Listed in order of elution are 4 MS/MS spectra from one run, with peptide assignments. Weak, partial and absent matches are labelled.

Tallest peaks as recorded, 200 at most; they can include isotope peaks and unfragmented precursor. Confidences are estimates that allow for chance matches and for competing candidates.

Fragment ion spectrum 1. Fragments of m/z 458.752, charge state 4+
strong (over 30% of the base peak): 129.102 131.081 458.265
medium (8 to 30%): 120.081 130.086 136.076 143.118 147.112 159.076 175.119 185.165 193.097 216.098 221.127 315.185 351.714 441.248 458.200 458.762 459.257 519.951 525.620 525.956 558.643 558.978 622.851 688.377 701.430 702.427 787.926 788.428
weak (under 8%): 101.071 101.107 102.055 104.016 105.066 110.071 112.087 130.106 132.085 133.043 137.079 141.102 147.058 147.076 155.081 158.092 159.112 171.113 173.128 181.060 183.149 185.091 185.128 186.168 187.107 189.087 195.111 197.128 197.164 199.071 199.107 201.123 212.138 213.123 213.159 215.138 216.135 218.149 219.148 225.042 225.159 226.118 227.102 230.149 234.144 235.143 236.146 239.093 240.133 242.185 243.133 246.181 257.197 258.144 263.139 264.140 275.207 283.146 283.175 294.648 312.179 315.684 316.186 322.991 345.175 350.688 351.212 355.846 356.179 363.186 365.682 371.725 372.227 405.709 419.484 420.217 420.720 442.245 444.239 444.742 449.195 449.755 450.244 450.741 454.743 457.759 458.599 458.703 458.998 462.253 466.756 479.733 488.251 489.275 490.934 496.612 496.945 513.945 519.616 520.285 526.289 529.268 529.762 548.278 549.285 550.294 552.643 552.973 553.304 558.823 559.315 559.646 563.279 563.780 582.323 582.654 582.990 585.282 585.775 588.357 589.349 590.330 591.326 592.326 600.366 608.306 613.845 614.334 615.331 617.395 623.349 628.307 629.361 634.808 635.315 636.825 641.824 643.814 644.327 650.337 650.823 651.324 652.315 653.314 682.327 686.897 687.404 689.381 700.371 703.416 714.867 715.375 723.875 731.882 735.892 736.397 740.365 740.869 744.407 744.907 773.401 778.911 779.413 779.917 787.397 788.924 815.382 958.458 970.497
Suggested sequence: SAVSDKQDRLNQ[+0.9840]TLKK
ID confidence: unlikely, 35%
Close rivals: SAVSDKQ[+0.9840]DRLNQTLKK (unlikely, 30%); SAVSDKQDRLN[+0.9840]QTLKK (unlikely, 30%)
Localization is not certain.
Identified fragments for the first candidate: y1-H2O at 129.102 | a2 at 131.081 | y1 at 147.112 | y13+++ at 525.620 | b2 at 159.076 | y14+++ at 558.643 | y13++ at 787.926 | y1-NH3 at 130.086 | y14+++ 13C at 558.978 | y13+++ 13C at 525.956 | y13++ 13C at 788.428 | y10++ at 622.851 | y2 at 275.207 | y13+++ 13C2 at 526.289 | y11++ at 686.897 | y14+++ 13C2 at 559.315 | Q immonium at 101.071 | y12++ at 744.407 | y15+++ at 582.323 | y1-H2O 13C at 130.106 | y11++ 13C at 687.404 | y10++ 13C at 623.349 | y12+++ at 496.612 | y12++ 13C at 744.907 | K immonium at 101.107 | b3 at 258.144 | y13++ 13C2 at 788.924 | y15+++ 13C at 582.654 | y10-NH3++ at 614.334 | y13-NH3++ at 779.413 | y14+++ 13C3 at 559.646 | b4 at 345.175 | a2 13C at 132.085 | y15+++ 13C2 at 582.990 | b3-H2O at 240.133 | a3 at 230.149 | y12+++ 13C at 496.945 | R-NH3 immonium at 112.087 | y10-H2O++ at 613.845 | y9++ at 558.823 | y2-H2O at 257.197 | y13-NH3++ 13C at 779.917 | y12-NH3++ at 735.892 | y5-H2O at 600.366 | y12-NH3++ 13C at 736.397

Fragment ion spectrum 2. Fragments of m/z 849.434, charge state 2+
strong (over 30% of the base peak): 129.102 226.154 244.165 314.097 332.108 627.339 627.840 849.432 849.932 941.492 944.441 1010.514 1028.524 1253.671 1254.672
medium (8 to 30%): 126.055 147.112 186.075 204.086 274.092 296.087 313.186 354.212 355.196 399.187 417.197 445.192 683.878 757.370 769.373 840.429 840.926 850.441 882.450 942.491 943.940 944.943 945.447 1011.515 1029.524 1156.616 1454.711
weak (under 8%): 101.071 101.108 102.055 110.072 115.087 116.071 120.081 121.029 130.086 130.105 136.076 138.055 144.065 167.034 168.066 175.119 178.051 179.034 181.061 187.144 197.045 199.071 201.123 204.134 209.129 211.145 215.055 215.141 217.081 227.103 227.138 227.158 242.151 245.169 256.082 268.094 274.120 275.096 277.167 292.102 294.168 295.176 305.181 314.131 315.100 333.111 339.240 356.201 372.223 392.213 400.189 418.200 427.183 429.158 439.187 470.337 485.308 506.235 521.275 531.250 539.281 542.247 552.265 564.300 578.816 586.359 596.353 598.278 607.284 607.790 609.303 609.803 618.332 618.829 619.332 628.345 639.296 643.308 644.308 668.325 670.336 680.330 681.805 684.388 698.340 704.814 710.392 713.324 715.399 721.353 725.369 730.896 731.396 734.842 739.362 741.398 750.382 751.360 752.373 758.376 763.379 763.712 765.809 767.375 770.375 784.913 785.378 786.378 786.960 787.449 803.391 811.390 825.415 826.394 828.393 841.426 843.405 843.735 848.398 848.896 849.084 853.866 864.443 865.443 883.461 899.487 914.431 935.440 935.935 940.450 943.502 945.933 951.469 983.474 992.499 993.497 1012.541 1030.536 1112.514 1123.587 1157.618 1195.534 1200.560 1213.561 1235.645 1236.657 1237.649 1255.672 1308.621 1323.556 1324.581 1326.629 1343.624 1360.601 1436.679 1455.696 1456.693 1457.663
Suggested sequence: ESDIPKSPEETIQPK
ID confidence: confident, 99%
Identified fragments: p++ at 849.432 | y2 at 244.165 | y11 at 1253.671 | b3 at 332.108 | y2-H2O at 226.154 | y11++ at 627.339 | p++ 13C at 849.932 | y1-H2O at 129.102 | y8 at 941.492 | y9 at 1028.524 | y11 13C at 1254.672 | y9-H2O at 1010.514 | b3-H2O at 314.097 | y11++ 13C at 627.840 | a4 at 417.197 | p++ 13C2 at 850.441 | y3-NH3 at 355.196 | y9 13C at 1029.524 | y9-H2O 13C at 1011.515 | p-H2O++ at 840.429 | p-H2O++ 13C at 840.926 | internal PKS at 313.186 | b13 at 1454.711 | y3-H2O at 354.212 | b7 at 757.370 | b4 at 445.192 | y8 13C at 942.491 | y12++ at 683.878 | y1 at 147.112 | y10 at 1156.616 | y11 13C2 at 1255.672 | y3 at 372.223 | y11-H2O++ at 618.332 | y5 at 586.359 | y11++ 13C2 at 628.345 | b3 13C at 333.111 | Q immonium at 101.071 | y2 13C at 245.169 | internal PKSPEE at 668.325 | b7-H2O at 739.362 | p-H2O++ 13C2 at 841.426 | b12 at 1326.629 | y14++ at 784.913 | y10++ at 578.816 | y6 at 715.399 | b11 at 1213.561 | y11-NH3 at 1236.657 | internal PKS-H2O at 295.176 | b4-H2O at 427.183 | y2-H2O 13C at 227.158 | a4 13C at 418.200 | b12-H2O at 1308.621 | y13++ at 741.398 | b2-H2O at 199.071 | y10 13C at 1157.618 | y9 13C2 at 1030.536 | b11-H2O at 1195.534 | b3-H2O 13C at 315.100 | y11-H2O at 1235.645 | a1 at 102.055 | y1-NH3 at 130.086 | b11++ at 607.284 | b2 at 217.081 | b11-H2O++ at 598.278 | b13-H2O at 1436.679 | b9 at 983.474 | b14-H2O++ at 767.375 | b10 at 1112.514 | y8 13C2 at 943.502 | internal TI-CO at 187.144 | b7 13C at 758.376 | internal PE at 227.103 | b6 at 670.336 | internal IQ at 242.151 | internal IPK at 339.240 | y11-H2O++ 13C2 at 619.332 | internal PKSPE at 539.281 | b5 at 542.247 | y1-H2O 13C at 130.105 | K immonium at 101.108 | y11-H2O++ 13C at 618.829 | y4 at 485.308 | internal IP at 211.145 | b11++ 13C at 607.790 | internal TI at 215.141 | y3-NH3 13C at 356.201 | y2-NH3 at 227.138

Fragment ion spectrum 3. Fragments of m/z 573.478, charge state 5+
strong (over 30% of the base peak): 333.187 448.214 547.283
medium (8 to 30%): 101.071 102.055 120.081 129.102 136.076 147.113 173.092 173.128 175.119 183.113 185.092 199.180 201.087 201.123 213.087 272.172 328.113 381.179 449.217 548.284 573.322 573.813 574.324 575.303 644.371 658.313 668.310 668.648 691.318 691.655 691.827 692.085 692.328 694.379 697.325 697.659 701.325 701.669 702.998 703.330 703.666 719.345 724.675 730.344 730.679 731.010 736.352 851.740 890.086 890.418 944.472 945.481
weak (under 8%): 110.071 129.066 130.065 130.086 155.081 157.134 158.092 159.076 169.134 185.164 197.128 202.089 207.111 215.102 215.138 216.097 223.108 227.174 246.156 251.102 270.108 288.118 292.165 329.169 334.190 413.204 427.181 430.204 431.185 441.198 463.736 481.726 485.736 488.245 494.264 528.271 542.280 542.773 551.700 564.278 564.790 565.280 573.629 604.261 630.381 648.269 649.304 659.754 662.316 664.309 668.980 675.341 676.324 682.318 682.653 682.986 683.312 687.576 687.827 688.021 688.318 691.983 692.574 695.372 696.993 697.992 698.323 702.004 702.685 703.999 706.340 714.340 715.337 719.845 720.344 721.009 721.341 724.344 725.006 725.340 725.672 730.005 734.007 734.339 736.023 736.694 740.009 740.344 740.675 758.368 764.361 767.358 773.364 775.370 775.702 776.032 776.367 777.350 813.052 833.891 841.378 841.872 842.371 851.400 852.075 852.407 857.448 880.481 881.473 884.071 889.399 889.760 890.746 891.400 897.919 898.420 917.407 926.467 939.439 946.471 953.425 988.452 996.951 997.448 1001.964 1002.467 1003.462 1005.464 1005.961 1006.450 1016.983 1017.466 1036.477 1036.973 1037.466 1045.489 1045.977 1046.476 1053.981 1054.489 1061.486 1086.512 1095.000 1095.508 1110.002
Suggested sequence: VPDDIYKTHLEN[+0.9840]NRFGGSGSQVDSAR
ID confidence: likely, 80%
Close rivals: VPDDIYKTHLENN[+0.9840]RFGGSGSQVDSAR (unlikely, 15%)
Localization is not certain.
Identified fragments for the first candidate: y4 at 448.214 | y3 at 333.187 | y5 at 547.283 | Q immonium at 101.071 | Y immonium at 136.076 | y1 at 175.119 | internal PDD at 328.113 | y4 13C at 449.217 | b20+++ at 730.344 | b20+++ 13C at 730.679 | y6-NH3 at 658.313 | y14++ at 719.345 | b20+++ 13C2 at 731.010 | y5 13C at 548.284 | E immonium at 102.055 | F immonium at 120.081 | y23+++ 13C at 851.740 | b2 at 197.128 | a2 at 169.134 | y3 13C at 334.190 | y23+++ 13C2 at 852.075 | y17++ at 897.919 | y21+++ at 775.370 | internal PDDI at 441.198 | y21+++ 13C at 775.702 | y14++ 13C at 719.845 | y2 at 246.156 | H immonium at 110.071 | y23+++ at 851.400 | y16++ at 841.378 | y6 at 675.341 | y6-H2O++ at 329.169 | y16++ 13C at 841.872 | y21+++ 13C2 at 776.032 | y4-H2O at 430.204 | y13++ at 662.316 | y17++ 13C at 898.420 | b4 at 427.181 | y19++ at 1016.983 | internal PDDIY at 604.261 | y1-NH3 at 158.092 | y23+++ 13C3 at 852.407 | y20+++ 13C at 721.341 | y4-NH3++ at 216.097 | y21+++ 13C3 at 776.367 | y20+++ at 721.009 | y4-NH3 at 431.185 | y16++ 13C2 at 842.371 | y9-NH3 at 889.399 | y14++ 13C2 at 720.344

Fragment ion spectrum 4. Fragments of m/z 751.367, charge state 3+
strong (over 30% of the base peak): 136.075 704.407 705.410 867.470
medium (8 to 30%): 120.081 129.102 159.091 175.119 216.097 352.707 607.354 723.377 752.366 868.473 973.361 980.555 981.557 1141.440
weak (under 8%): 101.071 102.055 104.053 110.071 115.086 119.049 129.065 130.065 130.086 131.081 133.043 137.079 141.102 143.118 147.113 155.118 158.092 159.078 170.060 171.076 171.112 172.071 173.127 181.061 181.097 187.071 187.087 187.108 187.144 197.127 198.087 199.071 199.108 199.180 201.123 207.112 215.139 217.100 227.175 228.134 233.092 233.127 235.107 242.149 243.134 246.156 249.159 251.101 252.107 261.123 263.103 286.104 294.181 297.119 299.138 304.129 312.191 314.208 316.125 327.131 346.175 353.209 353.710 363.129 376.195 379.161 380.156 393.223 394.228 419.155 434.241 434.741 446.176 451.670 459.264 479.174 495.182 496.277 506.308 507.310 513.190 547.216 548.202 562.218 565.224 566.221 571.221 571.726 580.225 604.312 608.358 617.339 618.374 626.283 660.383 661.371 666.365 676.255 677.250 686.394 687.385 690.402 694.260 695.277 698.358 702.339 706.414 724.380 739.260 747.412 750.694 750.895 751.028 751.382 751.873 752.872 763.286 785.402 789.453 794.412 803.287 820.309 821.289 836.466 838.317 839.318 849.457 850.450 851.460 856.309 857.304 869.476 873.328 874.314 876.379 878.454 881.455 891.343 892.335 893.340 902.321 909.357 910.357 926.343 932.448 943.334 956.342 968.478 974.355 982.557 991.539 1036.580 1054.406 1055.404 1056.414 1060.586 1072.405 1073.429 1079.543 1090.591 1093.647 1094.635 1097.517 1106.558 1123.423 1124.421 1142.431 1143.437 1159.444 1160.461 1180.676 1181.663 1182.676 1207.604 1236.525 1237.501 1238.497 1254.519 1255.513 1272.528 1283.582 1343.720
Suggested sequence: TNYGEEGSAYSLLYPTIFAR
ID confidence: confident, 99%
Identified fragments: y6 at 704.407 | Y immonium at 136.075 | y7 at 867.470 | y6 13C at 705.410 | y7 13C at 868.473 | y8 at 980.555 | y6++ at 352.707 | b2 at 216.097 | y1 at 175.119 | y5 at 607.354 | y8 13C at 981.557 | F immonium at 120.081 | b11-H2O at 1141.440 | b11 at 1159.444 | y4 at 506.308 | y6++ 13C at 353.209 | b9 at 909.357 | y3 at 393.223 | y6 13C2 at 706.414 | b9-NH3 at 892.335 | Y immonium 13C at 137.079 | internal SL at 201.123 | y10 at 1180.676 | internal YS-H2O at 233.092 | y7++ at 434.241 | y6-NH3 at 687.385 | internal PT at 199.108 | b5 at 565.224 | y9 at 1093.647 | internal PT-CO at 171.112 | y7 13C2 at 869.476 | b9-H2O at 891.343 | internal SL-CO at 173.127 | E immonium at 102.055 | b3 at 379.161 | y8 13C2 at 982.557 | b6 at 694.260 | internal PT-H2O at 181.097 | y5 13C at 608.358 | b8-H2O at 820.309 | b9 13C at 910.357 | internal LL-CO at 199.180 | b8 at 838.317 | y7++ 13C at 434.741 | y3-NH3 at 376.195 | y6-H2O at 686.394 | internal LL at 227.175 | internal TI at 215.139 | y2 at 246.156 | y7-H2O at 849.457 | b12 at 1272.528 | b12-NH3 at 1255.513 | b2-NH3 at 199.071 | b10-H2O 13C at 1055.404 | internal GE at 187.071 | b12-H2O at 1254.519 | internal PTI-H2O at 294.181 | b9-NH3 13C at 893.340 | y4 13C at 507.310 | b2 13C at 217.100 | b5-NH3 at 548.202 | internal YP at 261.123 | y1-NH3 at 158.092 | internal YS at 251.101 | internal TI-H2O at 197.127 | b10-H2O at 1054.406 | b8-NH3 at 821.289 | internal SA at 159.078 | y7-NH3 at 850.450 | b6-H2O at 676.255 | internal AY at 235.107 | internal SLL at 314.208 | internal YP-CO at 233.127 | internal PTI at 312.191 | internal YGEE at 479.174 | internal SA-CO at 131.081 | b10-H2O 13C2 at 1056.414 | b5-H2O at 547.216 | internal TI-CO at 187.144 | y7-NH3 13C at 851.460 | internal AY-CO at 207.112 | b4-NH3 at 419.155 | y6++ 13C2 at 353.710 | y3 13C at 394.228 | b8 13C at 839.318 | b2-H2O at 198.087

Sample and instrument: Organism(s): Homo sapiens. Experimental condition: material: ejaculated spermatozoa. Proteins were proteolysed with trypsin. Fragmentation = HCD.